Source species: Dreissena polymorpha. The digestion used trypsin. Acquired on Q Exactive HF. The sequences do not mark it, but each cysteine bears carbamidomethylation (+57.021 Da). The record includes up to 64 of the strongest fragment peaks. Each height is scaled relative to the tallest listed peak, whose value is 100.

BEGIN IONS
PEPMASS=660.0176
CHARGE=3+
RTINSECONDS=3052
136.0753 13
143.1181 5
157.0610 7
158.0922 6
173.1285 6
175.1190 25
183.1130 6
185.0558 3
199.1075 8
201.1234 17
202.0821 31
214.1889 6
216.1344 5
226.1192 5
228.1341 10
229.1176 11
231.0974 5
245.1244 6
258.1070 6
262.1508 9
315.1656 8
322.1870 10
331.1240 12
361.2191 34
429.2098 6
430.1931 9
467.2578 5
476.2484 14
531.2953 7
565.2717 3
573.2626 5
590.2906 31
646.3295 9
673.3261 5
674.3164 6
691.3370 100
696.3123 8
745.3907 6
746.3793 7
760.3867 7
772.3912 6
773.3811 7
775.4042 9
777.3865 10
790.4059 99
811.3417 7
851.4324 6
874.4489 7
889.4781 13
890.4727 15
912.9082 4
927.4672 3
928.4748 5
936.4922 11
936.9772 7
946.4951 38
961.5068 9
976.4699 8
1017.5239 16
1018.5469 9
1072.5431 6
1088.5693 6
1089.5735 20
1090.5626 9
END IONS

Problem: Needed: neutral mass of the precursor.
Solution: The calculation (m/z − 1.00728) × 3 returns 1977.031 Da.

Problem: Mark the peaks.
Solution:
ion	m/z
y1 +R	175.1190
y2 +S	262.1508
y3 +V	361.2191
y4 +D	476.2484
y5 +N	590.2906
y6 +T	691.3370
y7 +V	790.4059
y8 +V	889.4781
y9 +G	946.4951
y10 +A	1017.5239
y11 +A	1088.5693
b2 +SN	202.0821
b3 +L	315.1656
b4 +N	429.2098
b7 +KYG	777.3865
b8 +L	890.4727
b9 +A	961.5068
b11 +AG	1089.5735
y1-NH3	158.0922
y2-NH3	245.1244
y5-NH3	573.2626
y6-H2O	673.3261
y6-NH3	674.3164
y7-H2O	772.3912
y7-NH3	773.3811
b2-NH3	185.0558
b11-NH3	1072.5431
internal VT-CO	173.1285
internal VT-H2O	183.1130
internal VT	201.1234
internal NL	228.1341
internal TND	331.1240
internal VTND	430.1931
imm Y	136.0753

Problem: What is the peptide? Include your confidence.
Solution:
1) SNLNKYGLAAGVVTNDVSR | 0.99

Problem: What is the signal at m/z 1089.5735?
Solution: The peak at m/z 1089.5735 is b11: the first 11 residues (SNLNKYGLAAG), charge 1+.